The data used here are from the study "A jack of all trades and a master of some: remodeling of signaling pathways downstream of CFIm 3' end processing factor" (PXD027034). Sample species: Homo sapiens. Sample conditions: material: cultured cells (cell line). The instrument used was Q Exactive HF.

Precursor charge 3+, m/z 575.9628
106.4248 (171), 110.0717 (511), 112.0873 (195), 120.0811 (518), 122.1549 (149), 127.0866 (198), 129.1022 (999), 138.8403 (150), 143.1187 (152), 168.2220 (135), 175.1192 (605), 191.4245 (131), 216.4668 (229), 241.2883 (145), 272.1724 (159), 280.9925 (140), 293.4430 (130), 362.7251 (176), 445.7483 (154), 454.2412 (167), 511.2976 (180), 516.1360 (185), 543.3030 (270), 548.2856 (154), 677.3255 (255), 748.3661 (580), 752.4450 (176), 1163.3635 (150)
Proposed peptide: not identified